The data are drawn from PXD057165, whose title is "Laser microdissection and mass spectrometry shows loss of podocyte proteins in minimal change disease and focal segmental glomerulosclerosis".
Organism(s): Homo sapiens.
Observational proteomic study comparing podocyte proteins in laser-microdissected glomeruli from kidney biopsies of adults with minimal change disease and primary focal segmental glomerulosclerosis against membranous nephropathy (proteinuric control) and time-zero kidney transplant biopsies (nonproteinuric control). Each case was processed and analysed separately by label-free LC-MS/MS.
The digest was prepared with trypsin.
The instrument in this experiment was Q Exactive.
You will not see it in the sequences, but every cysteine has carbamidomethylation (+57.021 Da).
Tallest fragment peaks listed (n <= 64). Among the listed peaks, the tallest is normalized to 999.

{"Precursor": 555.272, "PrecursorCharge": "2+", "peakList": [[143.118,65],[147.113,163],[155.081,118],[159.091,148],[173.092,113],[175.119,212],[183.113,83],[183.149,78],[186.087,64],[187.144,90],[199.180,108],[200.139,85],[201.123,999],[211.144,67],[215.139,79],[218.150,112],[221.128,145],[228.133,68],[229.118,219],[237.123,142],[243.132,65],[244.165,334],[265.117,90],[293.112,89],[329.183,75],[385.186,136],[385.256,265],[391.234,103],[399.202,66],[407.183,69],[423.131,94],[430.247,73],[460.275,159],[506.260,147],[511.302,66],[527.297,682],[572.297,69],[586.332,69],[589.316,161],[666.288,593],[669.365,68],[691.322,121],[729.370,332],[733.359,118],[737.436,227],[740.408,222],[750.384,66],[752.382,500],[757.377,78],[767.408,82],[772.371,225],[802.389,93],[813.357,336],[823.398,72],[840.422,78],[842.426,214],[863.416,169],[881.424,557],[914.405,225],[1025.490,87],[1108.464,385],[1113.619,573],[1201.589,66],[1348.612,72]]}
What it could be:
- DLEYELEAK [firm]
Chemical formula: C49H76N10O19; Monoisotopic mass: 1108.5288 Da; Share of listed intensity explained: 28%; From protein: Cingulin-like protein 1 (CGNL1, Q0VF96); Location: 1044-1052; Neutral mass: 1108.529 Da
Labelled peaks: 147.113 [y(1)] | 218.150 [y(2)] | 460.275 [y(4)] | 589.316 [y(5)] | 752.382 [y(6)] | 881.424 [y(7)] | 229.118 [b(2)] | 200.139 [y(2)-H2O] | 329.183 [y(3)-H2O] | 572.297 [y(5)-NH3] | 863.416 [y(7)-H2O] | 201.123 [a(2)]